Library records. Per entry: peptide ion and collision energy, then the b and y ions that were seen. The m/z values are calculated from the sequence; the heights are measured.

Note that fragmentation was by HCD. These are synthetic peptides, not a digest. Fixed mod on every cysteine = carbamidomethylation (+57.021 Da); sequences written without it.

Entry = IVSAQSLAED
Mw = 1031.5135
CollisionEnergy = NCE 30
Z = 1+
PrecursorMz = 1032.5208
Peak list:
[213.160,100] [b2] [586.320,99] [b6] [300.192,83] [b3] [499.287,71] [b5] [371.229,67] [b4] [699.404,30] [b7]
[263.087,22] [y2] [334.124,19] [y3] [662.299,19] [y6] [770.441,16] [b8] [534.241,13] [y5] [919.437,13] [y9]
[447.209,10] [y4]
END

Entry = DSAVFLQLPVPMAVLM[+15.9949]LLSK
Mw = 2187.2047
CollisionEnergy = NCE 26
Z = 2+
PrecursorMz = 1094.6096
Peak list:
[1314.752,100] [y12] [874.467,45] [b8] [633.324,22] [b6] [761.383,18] [b7] [1118.631,18] [y10] [1427.836,17] [y13]
[520.240,14] [b5] [373.172,12] [b4] [1555.895,8] [y14] [274.103,5] [b3] [908.527,4] [y16(2+)] [347.229,2] [y3]
[460.313,2] [y4] [714.422,2] [y13(2+)] [720.432,2] [y6] [1070.588,2] [b10] [1668.979,2] [y15] [147.113,1] [y1]
END

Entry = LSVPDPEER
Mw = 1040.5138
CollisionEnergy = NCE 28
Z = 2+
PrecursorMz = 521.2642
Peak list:
[742.337,100] [y6] [371.672,48] [y6(2+)] [530.257,41] [y4] [421.206,20] [y7(2+)] [201.123,14] [b2] [841.405,6] [y7]
[928.437,6] [y8] [645.284,4] [y5] [304.162,3] [y2] [300.192,2] [b3] [512.271,2] [b5] [175.119,1] [y1]
[265.632,1] [y4(2+)]
END

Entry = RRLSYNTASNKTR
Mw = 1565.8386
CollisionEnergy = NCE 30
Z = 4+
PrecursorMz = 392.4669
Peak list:
[395.720,100] [b6(2+)] [446.243,92] [b7(2+)] [605.337,56] [y5] [276.167,43] [y2] [404.262,34] [y3] [481.762,33] [b8(2+)]
[518.305,30] [y4] [338.698,27] [b5(2+)] [525.278,19] [b9(2+)] [175.119,14] [y1] [582.299,14] [b10(2+)] [676.374,14] [y6]
[303.172,9] [y5(2+)] [259.656,8] [y4(2+)] [389.214,6] [y7(2+)] [257.166,5] [b4(2+)]
END

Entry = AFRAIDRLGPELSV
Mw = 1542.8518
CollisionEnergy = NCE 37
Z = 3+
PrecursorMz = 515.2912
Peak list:
[613.836,100] [b11(2+)] [118.086,26] [y1] [205.118,23] [y2] [670.378,15] [b12(2+)] [500.788,11] [b9(2+)] [713.894,10] [b13(2+)]
[674.362,8] [b6] [714.403,8] [y7] [549.314,7] [b10(2+)] [549.811,5] [y10(2+)] [375.214,4] [b3] [415.735,4] [b7(2+)]
[219.113,3] [b2]
END

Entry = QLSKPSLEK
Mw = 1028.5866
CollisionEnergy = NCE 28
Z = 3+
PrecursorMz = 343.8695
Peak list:
[573.324,100] [y5] [476.271,30] [y4] [287.166,27] [y5(2+)] [147.113,19] [y1] [394.729,15] [y7(2+)] [276.155,13] [y2]
[389.239,12] [y3] [442.248,9] [b8(2+)] [351.213,7] [y6(2+)] [788.451,4] [y7] [451.271,3] [y8(2+)] [242.150,2] [b2]
[701.419,2] [y6]
END

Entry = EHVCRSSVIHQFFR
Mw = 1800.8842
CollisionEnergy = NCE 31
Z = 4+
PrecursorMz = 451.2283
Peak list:
[597.314,100] [y4] [512.602,72] [y12(3+)] [469.256,69] [y3] [175.119,64] [y1] [479.579,40] [y11(3+)] [367.690,36] [y5(2+)]
[322.187,31] [y2] [267.109,24] [b2] [734.373,24] [y5] [478.224,15] [b8(2+)] [402.533,12] [b10(3+)] [558.288,10] [y13(3+)]
[955.441,10] [b8] [424.232,8] [y6(2+)] [426.235,8] [y10(3+)] [428.690,8] [b7(2+)] [534.766,8] [b9(2+)] [1068.526,7] [b9]
[366.177,4] [b3] [560.799,4] [y9(2+)] [603.296,4] [b10(2+)] [299.161,3] [y4(2+)] [445.219,3] [b11(3+)] [473.767,3] [y7(2+)]
[517.283,3] [y8(2+)] [718.864,3] [y11(2+)] [847.457,3] [y6] [856.373,1] [b7]
END

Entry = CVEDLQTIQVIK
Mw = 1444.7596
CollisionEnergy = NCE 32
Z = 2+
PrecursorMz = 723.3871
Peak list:
[260.106,100] [b2] [1186.668,91] [y10] [504.176,45] [b4] [701.456,45] [y6] [487.324,43] [y4] [829.514,42] [y7]
[1057.625,41] [y9] [389.149,35] [b3] [942.598,31] [y8] [147.113,30] [y1] [260.197,29] [y2] [600.408,21] [y5]
[359.265,20] [y3] [617.260,10] [b5] [846.366,4] [b7] [1285.736,4] [y11] [745.319,3] [b6] [959.450,2] [b8]
END

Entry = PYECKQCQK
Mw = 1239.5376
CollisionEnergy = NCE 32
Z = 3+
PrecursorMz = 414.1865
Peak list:
[147.113,100] [y1] [261.123,80] [b2] [678.292,77] [b5] [390.166,72] [b3] [550.197,61] [b4] [563.261,48] [y4]
[980.429,41] [y7] [426.197,40] [y6(2+)] [572.250,39] [y8(2+)] [851.386,35] [y6] [435.202,30] [y3] [691.356,28] [y5]
[1143.492,24] [y8] [275.171,14] [y2] [490.718,12] [y7(2+)] [346.181,10] [y5(2+)] [1094.439,8] [b8]
END

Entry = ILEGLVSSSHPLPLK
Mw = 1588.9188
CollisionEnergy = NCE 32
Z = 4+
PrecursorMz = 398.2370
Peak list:
[357.250,100] [y3] [567.386,85] [y5] [413.239,73] [b4] [147.113,57] [y1] [227.175,43] [b2] [284.197,21] [y5(2+)]
[260.197,17] [y2] [352.726,17] [y6(2+)] [526.324,14] [b5] [483.274,13] [y9(2+)] [470.334,10] [y4] [704.445,8] [y6]
[791.477,8] [y7] [356.218,6] [b3] [439.758,6] [y8(2+)] [396.242,5] [y7(2+)] [965.541,5] [y9] [878.509,2] [y8]
END